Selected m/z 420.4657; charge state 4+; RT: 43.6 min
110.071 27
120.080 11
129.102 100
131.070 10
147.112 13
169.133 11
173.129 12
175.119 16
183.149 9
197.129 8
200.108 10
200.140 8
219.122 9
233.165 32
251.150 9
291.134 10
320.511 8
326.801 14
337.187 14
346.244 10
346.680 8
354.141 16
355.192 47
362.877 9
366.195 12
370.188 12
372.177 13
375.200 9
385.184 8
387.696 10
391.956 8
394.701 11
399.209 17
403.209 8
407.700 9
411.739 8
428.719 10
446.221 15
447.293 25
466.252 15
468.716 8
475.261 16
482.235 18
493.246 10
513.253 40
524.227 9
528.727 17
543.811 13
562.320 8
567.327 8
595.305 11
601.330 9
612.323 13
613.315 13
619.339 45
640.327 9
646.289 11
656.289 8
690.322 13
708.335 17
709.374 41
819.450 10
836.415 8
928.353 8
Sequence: NPIEEHHLPVNSHR
Chance of being right: 99%
Modified residues: none
Monoisotopic mass: 1677.8336 Da
Bonds covered: 10 of 13
Observed mass: 1677.834 Da
Order taken from the database: P2-E4, S12-H13
Fragment annotation: y1 175.119; y3 399.209; y3++ 200.108; y4 513.253; y5 612.323; y6 709.374; y6++ 355.192; y7++ 411.739; y8+++ 320.511; y9+++ 366.195; y10++ 613.315; y13++++ 391.956; y5-NH3 595.305; y6-NH3++ 346.680; int(IEE) 372.177; H immonium 110.071

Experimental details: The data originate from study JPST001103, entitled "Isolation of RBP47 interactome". Sample source (organism): Arabidopsis thaliana. The sample: material: leaf; extract: anti-GFP immunoprecipitate, on-bead tryptic digest. The enzyme used for digestion was trypsin. Acquired on LTQ Orbitrap.